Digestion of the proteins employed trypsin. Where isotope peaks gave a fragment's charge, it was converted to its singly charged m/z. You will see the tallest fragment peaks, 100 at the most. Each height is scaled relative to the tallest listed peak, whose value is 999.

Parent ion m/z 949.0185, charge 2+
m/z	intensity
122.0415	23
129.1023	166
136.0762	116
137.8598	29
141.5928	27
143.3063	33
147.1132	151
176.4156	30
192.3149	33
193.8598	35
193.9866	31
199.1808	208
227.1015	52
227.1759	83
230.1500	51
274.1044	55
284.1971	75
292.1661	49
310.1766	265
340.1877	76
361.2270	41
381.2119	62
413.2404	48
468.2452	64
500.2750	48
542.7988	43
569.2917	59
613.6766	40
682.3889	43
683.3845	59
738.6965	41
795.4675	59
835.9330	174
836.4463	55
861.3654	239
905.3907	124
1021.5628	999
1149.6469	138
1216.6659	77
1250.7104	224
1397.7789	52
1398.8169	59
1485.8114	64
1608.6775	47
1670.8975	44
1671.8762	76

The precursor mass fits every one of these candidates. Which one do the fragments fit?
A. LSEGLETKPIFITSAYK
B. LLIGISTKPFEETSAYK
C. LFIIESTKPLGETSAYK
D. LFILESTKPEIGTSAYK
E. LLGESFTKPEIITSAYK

E; LLGESFTKPEIITSAYK.

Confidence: secure, 99%
Fragment ions: 129.1023: y1-H2O+; 136.0762: imm(Y); 147.1132: y1+; 199.1808: a2+; 227.1015: PE internal; 227.1759: b2+; 230.1500: TK internal; 274.1044: GES internal; 284.1971: b3+; 292.1661: y2-H2O+; 310.1766: y2+; 340.1877: PEI internal; 381.2119: y3+; 413.2404: b4+; 468.2452: y4+; 500.2750: b5+; 569.2917: y5+; 682.3889: y6+; 795.4675: y7+; 835.9330: y15++; 1021.5628: y9+; 1149.6469: y10+; 1250.7104: y11+; 1397.7789: y12+